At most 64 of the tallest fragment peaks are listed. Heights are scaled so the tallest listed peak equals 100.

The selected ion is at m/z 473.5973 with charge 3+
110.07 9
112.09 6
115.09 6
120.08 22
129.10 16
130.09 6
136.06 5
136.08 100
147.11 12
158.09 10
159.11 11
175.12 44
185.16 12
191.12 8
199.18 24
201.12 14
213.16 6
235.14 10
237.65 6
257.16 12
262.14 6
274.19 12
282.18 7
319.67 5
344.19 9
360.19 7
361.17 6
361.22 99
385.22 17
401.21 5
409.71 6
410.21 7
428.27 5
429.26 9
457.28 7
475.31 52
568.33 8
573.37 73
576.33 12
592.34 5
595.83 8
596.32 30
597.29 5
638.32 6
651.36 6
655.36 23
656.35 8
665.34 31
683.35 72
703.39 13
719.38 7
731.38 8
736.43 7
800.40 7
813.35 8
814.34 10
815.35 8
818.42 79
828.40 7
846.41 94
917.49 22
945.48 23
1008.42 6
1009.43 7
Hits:
  DLRPGGSYVLSVR (secure, 99%)
Modifications: none | Calculated monoisotopic mass: 1417.7678 Da | Error: +1.6 ppm | Intensity explained: 69% | Bond coverage: 9 of 12 | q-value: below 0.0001 | Organism: Toxoplasma gondii | Precursor neutral mass: 1417.770 Da | Order taken from the database: D1-L2, P4-G6
Peak assignments: 112.09 immonium R-NH3 | 136.08 immonium Y | 158.09 y1-NH3 | 175.12 y1 | 185.16 int VL-CO | 201.12 a2 | 213.16 int VL | 237.65 y4²⁺ | 257.16 y2-NH3 | 274.19 y2 | 344.19 y3-NH3 | 361.22 y3 | 385.22 b3 | 457.28 y4-NH3 | 573.37 y5 | 595.83 y11²⁺ | 596.32 b6 | 655.36 a7 | 665.34 b7-H2O | 683.35 b7 | 736.43 y6 | 818.42 a8 | 828.40 b8-H2O | 846.41 b8 | 917.49 a9 | 945.48 b9

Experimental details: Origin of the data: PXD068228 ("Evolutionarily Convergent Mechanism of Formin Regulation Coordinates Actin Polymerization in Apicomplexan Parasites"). Taxonomy: Toxoplasma gondii ME49. The sample: strain: ME49; extract: in-gel tryptic digest. Enzyme: trypsin. The data come from Orbitrap Eclipse.